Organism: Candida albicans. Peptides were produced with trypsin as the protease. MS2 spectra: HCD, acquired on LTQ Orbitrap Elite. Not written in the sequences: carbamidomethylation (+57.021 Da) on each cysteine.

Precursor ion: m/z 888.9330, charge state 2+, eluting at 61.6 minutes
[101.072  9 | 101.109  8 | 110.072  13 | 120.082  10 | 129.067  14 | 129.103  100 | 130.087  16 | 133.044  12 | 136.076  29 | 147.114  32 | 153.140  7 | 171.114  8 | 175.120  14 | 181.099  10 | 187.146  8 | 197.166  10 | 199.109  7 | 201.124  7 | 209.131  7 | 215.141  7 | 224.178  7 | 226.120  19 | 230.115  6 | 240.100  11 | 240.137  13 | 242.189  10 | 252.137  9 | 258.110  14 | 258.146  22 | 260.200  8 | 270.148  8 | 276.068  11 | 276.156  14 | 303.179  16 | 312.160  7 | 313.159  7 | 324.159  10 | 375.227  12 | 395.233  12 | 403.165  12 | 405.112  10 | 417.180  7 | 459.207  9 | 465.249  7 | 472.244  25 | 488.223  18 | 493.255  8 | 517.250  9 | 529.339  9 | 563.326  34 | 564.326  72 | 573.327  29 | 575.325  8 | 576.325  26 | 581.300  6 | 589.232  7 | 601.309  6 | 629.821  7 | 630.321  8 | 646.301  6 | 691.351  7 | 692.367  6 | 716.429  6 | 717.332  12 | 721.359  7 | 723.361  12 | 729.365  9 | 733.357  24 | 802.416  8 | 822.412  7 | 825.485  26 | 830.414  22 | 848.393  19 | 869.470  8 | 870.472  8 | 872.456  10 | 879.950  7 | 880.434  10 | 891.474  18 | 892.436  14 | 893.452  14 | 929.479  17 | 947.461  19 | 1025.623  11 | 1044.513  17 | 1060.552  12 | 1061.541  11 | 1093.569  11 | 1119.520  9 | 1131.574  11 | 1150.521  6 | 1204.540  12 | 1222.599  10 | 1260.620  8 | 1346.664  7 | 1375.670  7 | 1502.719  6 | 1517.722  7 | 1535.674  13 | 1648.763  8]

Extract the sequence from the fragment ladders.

The precursor has m/z 888.9330 and charge 2+, which gives a neutral mass of 1775.851 Da.

y series, reading in from the C-terminus, initial value water plus a proton (19.018):
y1 147.114: +128.096 = K
y2 276.156: +129.042 = E
y3 375.227: +99.071 = V
y5 573.327: +198.100 = maybe P + T; order not shown
y6 733.357: +160.030 = C(+57.02)
y7 848.393: +115.036 = D
y8 947.461: +99.068 = V
y9 1060.552: +113.091 = L/I
y10 1131.574: +71.022 = A
y11 1260.620: +129.046 = E
y13 1535.674: +275.054 = maybe C(+57.02) + D; order not shown
y14 1648.763: +113.089 = L/I
Step from the final y ion to the whole peptide (MH+): 128.10 = K

b series | from N-terminus | start H+ (1.007):
b2 242.189: +241.182 = maybe K + L/I; order not shown
b4 517.250: +275.061 = maybe C(+57.02) + D; order not shown
b5 646.301: +129.051 = E
b6 717.332: +71.031 = A
b7 830.414: +113.082 = L/I
b8 929.479: +99.065 = V
b9 1044.513: +115.034 = D
b10 1204.540: +160.027 = C(+57.02)

So far the sequence reads KL<gap 275.061>EALVDC<gap 198.100>VEK, with masses in place of the unread parts. L = Leu or Ile.

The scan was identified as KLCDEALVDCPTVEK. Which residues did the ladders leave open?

The gap of 275.061 is C(cam)D, calculated 275.058.
The gap of 198.100 is PT, calculated 198.100.
The peptide's calculated mass is 1775.843 Da.

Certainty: firm
Fragment assignments:
  101.109 a1
  129.103 y1-H2O
  130.087 y1-NH3
  133.044 imm(C(cam))
  147.114 y1
  224.178 b2-H2O
  242.189 b2
  258.146 y2-H2O
  276.156 y2
  375.227 y3
  405.112 CDE internal
  465.249 b8++
  488.223 LVDC internal
  517.250 b4
  573.327 y5
  646.301 b5
  717.332 b6
  733.357 y6
  802.416 a7
  830.414 b7
  848.393 y7
  880.434 p-NH3++
  929.479 b8
  947.461 y8
  1044.513 b9
  1060.552 y9
  1131.574 y10
  1204.540 b10
  1260.620 y11
  1375.670 y12
  1535.674 y13
  1648.763 y14